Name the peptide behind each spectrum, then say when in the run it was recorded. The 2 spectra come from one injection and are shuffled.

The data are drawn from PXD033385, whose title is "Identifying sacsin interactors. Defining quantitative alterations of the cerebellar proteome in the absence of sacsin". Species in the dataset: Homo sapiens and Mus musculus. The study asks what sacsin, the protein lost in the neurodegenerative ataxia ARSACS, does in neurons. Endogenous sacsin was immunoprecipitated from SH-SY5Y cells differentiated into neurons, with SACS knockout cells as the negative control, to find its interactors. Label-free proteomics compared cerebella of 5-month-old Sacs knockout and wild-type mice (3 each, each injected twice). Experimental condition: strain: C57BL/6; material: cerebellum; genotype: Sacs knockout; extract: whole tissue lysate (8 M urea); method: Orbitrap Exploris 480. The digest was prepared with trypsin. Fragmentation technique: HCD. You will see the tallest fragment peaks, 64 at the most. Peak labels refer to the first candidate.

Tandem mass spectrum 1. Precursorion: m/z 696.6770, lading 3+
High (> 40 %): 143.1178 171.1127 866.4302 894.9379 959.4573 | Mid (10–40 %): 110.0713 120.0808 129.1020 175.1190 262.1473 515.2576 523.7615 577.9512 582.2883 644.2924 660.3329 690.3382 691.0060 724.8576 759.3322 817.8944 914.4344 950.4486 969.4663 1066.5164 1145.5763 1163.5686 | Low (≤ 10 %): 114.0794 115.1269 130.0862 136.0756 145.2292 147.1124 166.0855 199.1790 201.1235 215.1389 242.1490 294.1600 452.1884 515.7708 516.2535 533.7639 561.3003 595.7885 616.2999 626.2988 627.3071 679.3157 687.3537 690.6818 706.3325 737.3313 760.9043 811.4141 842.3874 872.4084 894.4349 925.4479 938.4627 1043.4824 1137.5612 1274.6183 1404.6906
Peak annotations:
143.12 a2
171.11 b2
515.26 y4
533.76 y9^2+
582.29 y10^2+
626.30 y5-H2O
644.29 y5
660.33 y11^2+
690.68 prec-H2O^3+
691.01 prec-NH3^3+
724.86 y12^2+
759.33 y6
817.89 y13^2+
866.43 y14^2+
872.41 y7
894.94 y15^2+
925.45 b8
950.45 y16-H2O^2+
959.46 y16^2+
969.47 y8
1066.52 y9
1145.58 y10-H2O
1163.57 y10
Sequence: GLEGPWERPPPLDEPQRD (very strong)
Recorded at 49.5 min

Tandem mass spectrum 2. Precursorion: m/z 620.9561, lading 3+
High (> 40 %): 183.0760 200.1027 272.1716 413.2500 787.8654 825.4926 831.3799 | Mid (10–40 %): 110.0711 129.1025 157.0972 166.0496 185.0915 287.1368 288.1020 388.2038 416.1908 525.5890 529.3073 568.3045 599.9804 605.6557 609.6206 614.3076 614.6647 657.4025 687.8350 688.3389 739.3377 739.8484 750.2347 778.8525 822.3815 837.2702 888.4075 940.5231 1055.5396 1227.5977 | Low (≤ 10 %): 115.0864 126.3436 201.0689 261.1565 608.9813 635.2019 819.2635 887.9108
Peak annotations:
157.10 int SP-CO
183.08 b2-NH3
185.09 int SP
200.10 b2
201.07 int PC
272.17 y2
287.14 b3
288.10 int SPC
413.25 y7^2+
529.31 y4
614.31 y11^2+
657.40 y5
687.84 y12^2+
688.34 y12^2+ 13C
739.34 y13^2+
778.85 y14-H2O^2+
787.87 y14^2+
822.38 y15-H2O^2+
825.49 y7
831.38 y15^2+
940.52 y8
1055.54 y9
1227.60 y11
Sequence: AQSPCFGDDDPAKKEPR (very strong)
Recorded at 22.9 min